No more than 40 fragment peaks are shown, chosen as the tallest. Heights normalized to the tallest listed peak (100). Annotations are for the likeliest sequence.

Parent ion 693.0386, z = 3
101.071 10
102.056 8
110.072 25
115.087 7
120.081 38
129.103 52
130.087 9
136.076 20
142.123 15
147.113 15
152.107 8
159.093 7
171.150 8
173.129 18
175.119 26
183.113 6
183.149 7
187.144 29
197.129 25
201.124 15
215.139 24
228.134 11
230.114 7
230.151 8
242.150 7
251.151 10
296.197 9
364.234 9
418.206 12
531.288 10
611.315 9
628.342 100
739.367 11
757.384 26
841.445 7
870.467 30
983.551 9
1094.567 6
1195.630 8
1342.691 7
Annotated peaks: y(1)+ at 175.119; y(3)+ at 418.206; y(4)+ at 531.288; y(5)+ at 628.342; y(6)+ at 757.384; y(7)+ at 870.467; y(8)+ at 983.551; b(2)+ at 215.139; b(9)+ at 1094.567; y(5)-NH3+ at 611.315; y(6)-H2O+ at 739.367; y(10)-CH4SO+ at 1195.630; b(2)-H2O+ at 197.129; b(3)-H2O+ at 296.197; a(2)+ at 187.144; int(TV-CO) at 173.129; int(TV-H2O) at 183.113; int(TV) at 201.124; int(VQ) at 228.134; int(QT) at 230.114; int(TK) at 230.151; imm Q at 101.071; imm E at 102.056; imm F at 120.081
Call: LTVQTKFM[Oxidation]ELLEPLNER
Conf.: almost certain
Monoisotopic mass: 2076.0925 Da; From protein: Spectrin beta chain, non-erythrocytic 1 (SPTBN1, Q01082); Organism: Homo sapiens; Neutral mass: 2076.094 Da

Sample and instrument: Organism(s): Homo sapiens. Experimental condition: material: primary fibroblasts; treatment: untreated control; extract: nuclear protein fraction; method: LC-MS/MS Q Exactive, data-dependent, label-free. The enzyme used for digestion was trypsin. MS/MS fragmentation: HCD.